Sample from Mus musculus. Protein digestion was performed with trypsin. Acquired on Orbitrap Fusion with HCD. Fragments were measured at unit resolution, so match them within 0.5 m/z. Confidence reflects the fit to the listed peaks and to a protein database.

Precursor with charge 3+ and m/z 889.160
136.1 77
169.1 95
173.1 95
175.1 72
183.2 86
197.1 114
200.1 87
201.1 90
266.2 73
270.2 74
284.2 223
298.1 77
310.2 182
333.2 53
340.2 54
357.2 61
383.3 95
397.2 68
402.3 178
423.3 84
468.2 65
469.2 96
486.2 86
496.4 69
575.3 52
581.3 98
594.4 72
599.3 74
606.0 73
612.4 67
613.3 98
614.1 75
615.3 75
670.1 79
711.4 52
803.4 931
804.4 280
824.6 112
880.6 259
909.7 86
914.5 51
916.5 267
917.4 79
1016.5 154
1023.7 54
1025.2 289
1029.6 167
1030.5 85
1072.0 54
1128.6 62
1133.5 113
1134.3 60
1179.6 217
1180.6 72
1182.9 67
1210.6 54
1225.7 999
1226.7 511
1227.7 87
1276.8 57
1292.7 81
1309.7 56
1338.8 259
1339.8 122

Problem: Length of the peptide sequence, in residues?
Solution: The peptide is 25 residues long.

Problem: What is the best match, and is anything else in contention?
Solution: ISTVSEPTVVNTVLPVLLPGSYSHR (high, 98%)

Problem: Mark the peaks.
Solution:
| m/z | ion |
|---|---|
| 136.1 | imm Y |
| 173.1 | a2 |
| 175.1 | y1 |
| 183.2 | b2-H2O |
| 200.1 | y3^2+ |
| 201.1 | b2 |
| 284.2 | b3-H2O |
| 383.3 | b4-H2O |
| 402.3 | y7^2+ |
| 599.3 | b6-H2O |
| 606.0 | b12-H2O^2+ |
| 613.3 | y11^2+ |
| 670.1 | y12^2+ |
| 803.4 | y7 |
| 804.4 | y7 isotope |
| 914.5 | b9 |
| 916.5 | y8 |
| 917.4 | y8 isotope |
| 1025.2 | y19^2+ |
| 1029.6 | y9 |
| 1030.5 | y9 isotope |
| 1128.6 | y10 |
| 1133.5 | y21^2+ |
| 1182.9 | y22^2+ |
| 1210.6 | b12-H2O |
| 1225.7 | y11 |
| 1226.7 | y11 isotope |
| 1276.8 | y24^2+ |
| 1309.7 | b13-H2O |
| 1338.8 | y12 |
| 1339.8 | y12 isotope |

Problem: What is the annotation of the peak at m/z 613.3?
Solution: m/z 613.3 = y11^2+; the last 11 residues (PVLLPGSYSHR), charge 2+.

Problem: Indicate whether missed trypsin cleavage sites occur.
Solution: None.

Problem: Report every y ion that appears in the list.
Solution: y1, y3, y7, y8, y9, y10, y11, y12, y19, y21, y22 and y24.